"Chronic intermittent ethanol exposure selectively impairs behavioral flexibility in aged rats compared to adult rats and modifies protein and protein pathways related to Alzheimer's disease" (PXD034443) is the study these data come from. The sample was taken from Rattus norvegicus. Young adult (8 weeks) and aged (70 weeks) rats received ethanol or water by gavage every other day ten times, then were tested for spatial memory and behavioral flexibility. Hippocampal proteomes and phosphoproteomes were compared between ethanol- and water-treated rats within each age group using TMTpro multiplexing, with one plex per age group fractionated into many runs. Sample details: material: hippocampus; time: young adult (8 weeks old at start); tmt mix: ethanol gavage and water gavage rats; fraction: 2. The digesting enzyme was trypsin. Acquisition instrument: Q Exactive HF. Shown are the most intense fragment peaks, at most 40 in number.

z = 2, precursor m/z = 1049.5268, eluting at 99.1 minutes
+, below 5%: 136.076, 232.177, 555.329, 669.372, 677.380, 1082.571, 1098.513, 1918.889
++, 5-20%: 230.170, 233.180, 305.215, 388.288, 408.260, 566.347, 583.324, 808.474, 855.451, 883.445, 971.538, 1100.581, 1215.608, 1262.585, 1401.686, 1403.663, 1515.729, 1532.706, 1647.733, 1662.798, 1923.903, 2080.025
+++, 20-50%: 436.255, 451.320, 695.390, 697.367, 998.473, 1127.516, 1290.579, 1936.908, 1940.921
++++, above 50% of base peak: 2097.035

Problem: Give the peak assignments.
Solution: 136.076 = Imm-Y, 305.215 = whole tag, 408.260 = a(1), 436.255 = b(1), 451.320 = y(1), 555.329 = a(2), 566.347 = y(2), 583.324 = b(2), 669.372 = a(3), 677.380 = y(3)-H2O, 695.390 = y(3), 697.367 = b(3), 808.474 = y(4), 855.451 = a(4), 883.445 = b(4), 971.538 = y(5), 998.473 = b(5), 1082.571 = y(6)-H2O, 1100.581 = y(6), 1127.516 = b(6), 1215.608 = y(7), 1262.585 = a(7), 1290.579 = b(7), 1401.686 = y(8), 1403.663 = b(8), 1515.729 = y(9), 1532.706 = b(9), 1647.733 = b(10), 1662.798 = y(10)

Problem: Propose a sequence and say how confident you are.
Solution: {"[TMTpro]-MFNWDEYIEDK[TMTpro]": "confident, 99%"}

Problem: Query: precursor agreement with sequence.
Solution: m/z calculated: 1049.5260. Resulting error: +0.8 ppm.